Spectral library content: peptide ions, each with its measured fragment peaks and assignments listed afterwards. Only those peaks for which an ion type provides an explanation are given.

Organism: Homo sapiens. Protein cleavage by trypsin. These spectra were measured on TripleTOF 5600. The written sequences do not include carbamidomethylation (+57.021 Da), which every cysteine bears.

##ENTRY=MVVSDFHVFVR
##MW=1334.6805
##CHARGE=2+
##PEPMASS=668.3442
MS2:
  203.12 = 37% = a2+
  231.12 = 66% = b2+
  384.21 = 27% = internal FHV
  421.26 = 27% = y3+
  460.24 = 18% = y7++
  487.19 = 16% = internal SDFH
  503.76 = 28% = y8++
  520.33 = 33% = y4+
  553.29 = 38% = y9++
  804.45 = 64% = y6+
  1006.52 = 100% = y8+
  1105.56 = 53% = y9+
Confidence in the match: 99%

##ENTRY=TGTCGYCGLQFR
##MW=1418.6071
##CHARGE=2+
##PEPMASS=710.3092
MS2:
  86.10 = 10% = L/I immonium
  159.08 = 11% = b2+
  175.12 = 21% = y1+
  322.19 = 15% = y2+
  402.14 = 11% = b4-H2O+
  450.24 = 12% = y3+
  459.17 = 11% = b5-H2O+
  620.35 = 18% = y5+
  622.28 = 10% = y10-H2O++
  631.28 = 8% = y10++
  701.31 = 26% = p-H2O++
  763.34 = 7% = y6-NH3+
  780.38 = 40% = y6+
  943.46 = 41% = y7+
  983.46 = 9% = y8-NH3+
  1000.48 = 100% = y8+
  1160.50 = 47% = y9+
Confidence in the match: 99%